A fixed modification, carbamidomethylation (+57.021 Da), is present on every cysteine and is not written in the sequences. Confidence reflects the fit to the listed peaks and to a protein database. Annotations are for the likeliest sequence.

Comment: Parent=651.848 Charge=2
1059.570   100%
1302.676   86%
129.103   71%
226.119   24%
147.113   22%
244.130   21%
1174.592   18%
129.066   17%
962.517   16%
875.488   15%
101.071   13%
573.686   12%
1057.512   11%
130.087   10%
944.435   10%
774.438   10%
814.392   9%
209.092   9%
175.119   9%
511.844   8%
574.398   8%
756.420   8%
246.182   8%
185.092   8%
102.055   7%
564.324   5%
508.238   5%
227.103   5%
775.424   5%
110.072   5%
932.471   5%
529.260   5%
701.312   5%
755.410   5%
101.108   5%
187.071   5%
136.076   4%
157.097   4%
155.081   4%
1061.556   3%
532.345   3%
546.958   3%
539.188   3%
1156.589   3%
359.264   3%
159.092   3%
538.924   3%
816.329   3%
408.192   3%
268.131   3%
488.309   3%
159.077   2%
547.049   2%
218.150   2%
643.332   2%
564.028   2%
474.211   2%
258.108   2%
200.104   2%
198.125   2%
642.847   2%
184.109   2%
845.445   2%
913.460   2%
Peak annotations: 147.113 y1 +K, 246.182 y2 +V, 359.264 y3 +I, 488.309 y4 +E, 774.438 y7 +SAQ, 875.488 y8 +T, 962.517 y9 +S, 1059.570 y10 +P, 1174.592 y11 +D, 244.130 b2 +KD, 529.260 b5 +PST, 944.435 b9, 1057.512 b10 +I, 1156.589 b11 +V, 129.103 y1-18, 130.087 y1-17, 756.420 y7-18, 226.119 b2-18, 227.103 b2-17, 101.108 a1, 642.847 precursor-18^2, 643.332 precursor-17^2, 157.097 internal PS-28, 159.077 internal SA, 185.092 internal PS, 200.104 internal AQ, 258.108 internal QE, 101.071 imm(Q), 102.055 imm(E)
Ranked matches:
1. KDPSTSAQEIVK (prob. 99%)
Molecular formula: C55H95N15O21
Explained intensity: 62%
Bonds covered: 9 of 11

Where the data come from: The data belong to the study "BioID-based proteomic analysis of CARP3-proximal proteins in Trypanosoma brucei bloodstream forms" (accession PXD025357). The sample under study is from Trypanosoma brucei. Digestion protease: trypsin. Recorded on Q Exactive. Peaks come from MaxQuant's processed lists, in which most multiply charged fragments are given as 1+.